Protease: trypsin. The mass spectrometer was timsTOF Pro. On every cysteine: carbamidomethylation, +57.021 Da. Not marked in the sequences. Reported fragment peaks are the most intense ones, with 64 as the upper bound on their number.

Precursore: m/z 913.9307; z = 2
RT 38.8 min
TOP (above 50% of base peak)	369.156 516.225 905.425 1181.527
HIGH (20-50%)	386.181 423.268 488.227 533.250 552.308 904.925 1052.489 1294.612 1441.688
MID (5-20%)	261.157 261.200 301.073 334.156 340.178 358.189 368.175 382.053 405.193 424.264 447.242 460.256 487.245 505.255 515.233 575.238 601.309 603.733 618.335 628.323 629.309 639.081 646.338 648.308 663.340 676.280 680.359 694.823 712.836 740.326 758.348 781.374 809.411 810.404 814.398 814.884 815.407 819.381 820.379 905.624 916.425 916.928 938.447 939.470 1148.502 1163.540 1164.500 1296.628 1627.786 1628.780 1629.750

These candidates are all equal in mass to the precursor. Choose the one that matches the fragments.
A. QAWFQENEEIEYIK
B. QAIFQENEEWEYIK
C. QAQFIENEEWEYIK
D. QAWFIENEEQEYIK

Chosen: D (QAWFIENEEQEYIK). In terms of matched b and y ions, the counts are 8 for A, 5 for B, 4 for C and 14 for D.

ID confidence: 99%
Interpreted peaks: {"y3": 423.268, "y4": 552.308, "y5": 680.359, "y6": 809.411, "y7": 938.447, "y8": 1052.489, "y9": 1181.527, "y10": 1294.612, "y11": 1441.688, "y12": 1627.786, "y12++": 814.398, "b3": 386.181, "b4": 533.250, "b5": 646.338, "y5-NH3": 663.340, "y9-H2O": 1163.540, "y9-NH3": 1164.500, "y11-NH3++": 712.836, "b3-H2O": 368.175, "b3-NH3": 369.156, "b4-H2O": 515.233, "b4-NH3": 516.225, "b5-H2O": 628.323, "b5-NH3": 629.309, "b6-NH3": 758.348, "a3": 358.189, "a4": 505.255, "p-H2O++": 904.925, "p-NH3++": 905.425, "internal-WF": 334.156, "internal-AWF": 405.193, "internal-WFI": 447.242, "y12 13C": 1628.780}